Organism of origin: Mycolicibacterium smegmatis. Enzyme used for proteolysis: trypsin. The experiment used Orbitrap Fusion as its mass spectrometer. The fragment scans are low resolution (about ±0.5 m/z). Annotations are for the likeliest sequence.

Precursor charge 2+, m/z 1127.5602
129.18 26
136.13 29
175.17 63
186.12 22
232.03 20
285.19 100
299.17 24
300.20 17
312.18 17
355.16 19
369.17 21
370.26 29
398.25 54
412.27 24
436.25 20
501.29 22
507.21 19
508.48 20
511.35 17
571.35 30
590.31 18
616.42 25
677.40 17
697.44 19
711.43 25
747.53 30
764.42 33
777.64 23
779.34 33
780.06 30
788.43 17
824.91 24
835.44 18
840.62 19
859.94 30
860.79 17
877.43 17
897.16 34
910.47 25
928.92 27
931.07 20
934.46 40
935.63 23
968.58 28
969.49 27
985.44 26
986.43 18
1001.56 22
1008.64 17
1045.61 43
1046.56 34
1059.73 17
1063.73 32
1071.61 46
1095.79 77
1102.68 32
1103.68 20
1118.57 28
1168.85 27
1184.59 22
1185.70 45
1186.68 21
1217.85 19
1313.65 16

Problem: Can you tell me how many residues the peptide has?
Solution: The peptide has 22 residues.

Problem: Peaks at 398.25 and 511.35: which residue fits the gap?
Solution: The gap equals 113.10 and corresponds to leucine or isoleucine (L/I), which has a residue mass of 113.08.

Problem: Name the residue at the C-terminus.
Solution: Arginine, written R.

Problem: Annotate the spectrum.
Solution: [(129.18, "a2"), (175.17, "y1"), (232.03, "y2"), (285.19, "b3"), (370.26, "a4"), (398.25, "b4"), (511.35, "b5"), (590.31, "y6"), (677.40, "y7"), (697.44, "b7"), (764.42, "y8"), (779.34, "y15++"), (877.43, "y9"), (897.16, "b18++"), (928.92, "y18++"), (934.46, "y10"), (935.63, "y10 13C"), (985.44, "y19++"), (1071.61, "y11"), (1118.57, "parent-H2O++"), (1184.59, "y12"), (1313.65, "y13")]

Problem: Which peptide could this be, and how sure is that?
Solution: VGQIIGEPM(ox)ELHGLSSGAETGR (very high, 99%)

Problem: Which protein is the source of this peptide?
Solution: Oligopeptide transport ATP-binding protein AppF (MSMEG_0639, A0QQ61), residues 112 to 133.

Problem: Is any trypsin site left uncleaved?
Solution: None.

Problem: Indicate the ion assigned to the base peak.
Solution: Ion: b3. m/z: 285.19. Corresponds to the first 3 residues (VGQ), charge 1+.